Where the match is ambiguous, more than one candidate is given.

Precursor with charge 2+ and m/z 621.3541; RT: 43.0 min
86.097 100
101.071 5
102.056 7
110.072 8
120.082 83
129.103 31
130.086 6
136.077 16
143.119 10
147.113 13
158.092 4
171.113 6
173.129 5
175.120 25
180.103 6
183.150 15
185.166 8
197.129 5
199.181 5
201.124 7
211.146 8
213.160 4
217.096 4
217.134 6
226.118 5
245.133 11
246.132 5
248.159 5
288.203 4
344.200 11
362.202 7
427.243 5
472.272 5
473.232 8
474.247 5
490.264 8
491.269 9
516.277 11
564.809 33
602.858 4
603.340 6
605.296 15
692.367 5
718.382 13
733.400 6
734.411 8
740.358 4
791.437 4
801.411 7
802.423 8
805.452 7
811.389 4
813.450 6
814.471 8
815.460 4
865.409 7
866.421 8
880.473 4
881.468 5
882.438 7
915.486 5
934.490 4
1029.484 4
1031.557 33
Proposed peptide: LPPELFEQLR
Confidence: near certain, 99%
PTMs: none
Elemental formula: C58H92N14O16
Precursor mass error: +9.7 ppm
Share of listed intensity explained: 49%
Bonds covered: 7 of 9
Protein: UNC5C-like protein (UNC5CL, Q8IV45)
Measured neutral mass: 1240.694 Da
Order taken from the database: F6-Q8
Ion assignments:
* 175.12 = y1
* 288.20 = y2
* 692.37 = y5
* 805.45 = y6
* 934.49 = y7
* 1031.56 = y8
* 516.28 = y8 2+
* 564.81 = y9 2+
* 211.15 = b2
* 158.09 = y1-NH3
* 183.15 = a2
* 86.10 = L/I immonium
* 101.07 = Q immonium
* 102.06 = E immonium
* 120.08 = F immonium

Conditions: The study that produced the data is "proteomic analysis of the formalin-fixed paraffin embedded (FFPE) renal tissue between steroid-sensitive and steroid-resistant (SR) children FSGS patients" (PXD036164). Sample from Homo sapiens. Experimental condition: material: kidney biopsy, formalin-fixed paraffin-embedded; clinical group: focal segmental glomerulosclerosis (children). Digestion enzyme: trypsin. Fragmentation: HCD; instrument: Q Exactive HF.